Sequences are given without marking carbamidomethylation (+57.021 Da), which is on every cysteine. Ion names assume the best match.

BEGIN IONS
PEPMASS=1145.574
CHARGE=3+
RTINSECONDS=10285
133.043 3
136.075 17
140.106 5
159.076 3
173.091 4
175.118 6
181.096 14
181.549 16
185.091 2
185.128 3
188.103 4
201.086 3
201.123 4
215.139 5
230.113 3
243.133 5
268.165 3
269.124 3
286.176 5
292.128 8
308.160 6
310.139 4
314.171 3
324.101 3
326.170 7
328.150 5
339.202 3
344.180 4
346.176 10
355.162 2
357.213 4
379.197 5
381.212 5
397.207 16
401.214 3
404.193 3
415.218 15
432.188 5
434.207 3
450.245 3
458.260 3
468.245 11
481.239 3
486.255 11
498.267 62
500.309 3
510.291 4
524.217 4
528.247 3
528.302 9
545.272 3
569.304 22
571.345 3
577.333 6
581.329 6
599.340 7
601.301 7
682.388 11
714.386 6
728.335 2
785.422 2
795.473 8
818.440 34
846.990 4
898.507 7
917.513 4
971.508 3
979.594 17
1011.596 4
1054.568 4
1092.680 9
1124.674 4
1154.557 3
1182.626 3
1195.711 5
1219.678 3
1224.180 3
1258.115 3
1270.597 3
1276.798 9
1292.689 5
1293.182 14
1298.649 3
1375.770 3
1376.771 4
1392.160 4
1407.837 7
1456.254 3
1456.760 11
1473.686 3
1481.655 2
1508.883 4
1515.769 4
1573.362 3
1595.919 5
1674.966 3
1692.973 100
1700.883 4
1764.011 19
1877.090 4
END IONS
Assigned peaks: Imm-C(cam) 133.043; Imm-Y 136.075; b2 201.123; b3-H2O 346.176; y8-NH3(2+) 401.214; b4 524.217; y5 577.333; y8 818.440; y9 917.513; y10 1054.568; y11 1182.626; y23(2+) 1292.689; y23(2+) isotope 1293.182; y26(2+) 1456.254; y14 1515.769
Ranked matches:
1. VTYCPTEPGNYIINIK[Propionyl]FADQHVPGSPFSVK: outside chance, 35%
2. other: favoured, 65%

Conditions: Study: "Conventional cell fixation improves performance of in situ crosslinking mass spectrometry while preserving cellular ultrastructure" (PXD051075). Organisms in this study: Escherichia coli and Homo sapiens. Enzyme: trypsin. Instrument and fragmentation method: Orbitrap Eclipse, HCD.